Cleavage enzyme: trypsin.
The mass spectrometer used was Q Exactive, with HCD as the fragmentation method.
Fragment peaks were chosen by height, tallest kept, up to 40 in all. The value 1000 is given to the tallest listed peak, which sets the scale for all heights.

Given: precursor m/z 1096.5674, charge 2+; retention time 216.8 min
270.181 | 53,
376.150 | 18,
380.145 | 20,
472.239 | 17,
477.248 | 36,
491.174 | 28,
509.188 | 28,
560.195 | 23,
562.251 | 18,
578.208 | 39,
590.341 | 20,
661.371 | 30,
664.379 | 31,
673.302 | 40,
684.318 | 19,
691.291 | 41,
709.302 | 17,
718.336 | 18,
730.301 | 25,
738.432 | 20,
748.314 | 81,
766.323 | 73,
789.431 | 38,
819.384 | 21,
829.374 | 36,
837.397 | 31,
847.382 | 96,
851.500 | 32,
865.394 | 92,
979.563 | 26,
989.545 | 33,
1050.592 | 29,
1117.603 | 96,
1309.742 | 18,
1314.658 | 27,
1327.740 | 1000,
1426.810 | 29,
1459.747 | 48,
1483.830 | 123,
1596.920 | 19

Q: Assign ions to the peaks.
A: [(477.248, "y4"), (661.371, "y6"), (789.431, "y7"), (989.545, "y9"), (1117.603, "y11"), (1327.740, "y13"), (664.379, "y13^2"), (1426.810, "y14"), (1483.830, "y15"), (1596.920, "y16"), (509.188, "b4"), (709.302, "b6"), (766.323, "b7"), (865.394, "b8"), (1309.742, "y13-18"), (376.150, "b3-18"), (491.174, "b4-18"), (578.208, "b5-18"), (691.291, "b6-18"), (748.314, "b7-18"), (847.382, "b8-18"), (837.397, "a8"), (270.181, "int(LGV)"), (380.145, "int(TYN[Deamidated])")]

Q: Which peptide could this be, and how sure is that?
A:
#1 ETYN[Deamidated]SLGVPIGATVQAIQAMK, probability 0.99

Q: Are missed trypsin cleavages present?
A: Count: 0.

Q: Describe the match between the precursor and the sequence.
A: From the calculated m/z, 1096.5670, an error of +0.4 ppm follows.

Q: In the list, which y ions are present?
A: y4, y6, y7, y9, y11, y13, y14, y15 and y16.

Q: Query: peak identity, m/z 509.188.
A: That's b4 at m/z 509.188, in other words the first 4 residues (ETYN), charge 1+.